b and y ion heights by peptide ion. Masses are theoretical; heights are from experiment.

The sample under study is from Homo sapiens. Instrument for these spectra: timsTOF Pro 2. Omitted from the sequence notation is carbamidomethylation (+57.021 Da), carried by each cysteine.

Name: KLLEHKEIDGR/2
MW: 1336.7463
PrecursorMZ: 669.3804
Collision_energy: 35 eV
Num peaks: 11
347.167 45 y3
484.313 11 b4
589.294 100 y5
621.372 41 b5
717.389 33 y6
749.467 28 b6
854.448 51 y7
983.490 55 y8
1096.575 54 y9
1106.620 42 b9
1209.659 37 y10

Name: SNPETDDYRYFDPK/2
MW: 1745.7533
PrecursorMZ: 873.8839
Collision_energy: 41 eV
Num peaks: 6
244.166 100 y2
428.178 32 b4
1078.444 39 b9
1218.543 44 y9
1388.575 32 b11
1503.602 44 b12

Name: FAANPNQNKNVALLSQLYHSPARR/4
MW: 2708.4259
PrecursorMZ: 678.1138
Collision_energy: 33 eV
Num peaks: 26
219.113 50 b2
290.150 92 b3
404.193 40 b4
443.736 86 y7²⁺
500.278 41 y8²⁺
550.268 64 b10²⁺
564.307 100 y9²⁺
586.342 52 y5
607.823 34 y10²⁺
615.289 49 b6
664.365 41 y11²⁺
691.862 7 b13²⁺
720.907 56 y12²⁺
723.401 50 y6
748.404 81 b14²⁺
756.426 67 y13²⁺
805.960 64 y14²⁺
857.390 65 b8
862.981 83 y15²⁺
886.464 39 y7
927.029 74 y16²⁺
984.050 61 y17²⁺
985.485 17 b9
1048.080 80 y18²⁺
1153.627 50 y20²⁺
1269.633 54 b12

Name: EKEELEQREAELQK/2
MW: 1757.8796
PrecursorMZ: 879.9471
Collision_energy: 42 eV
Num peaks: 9
387.187 50 b3
388.255 100 y3
516.230 84 b4
517.298 87 y4
717.378 33 y6
1001.537 77 y8
1242.596 56 b10
1371.639 36 b11
1612.781 34 b13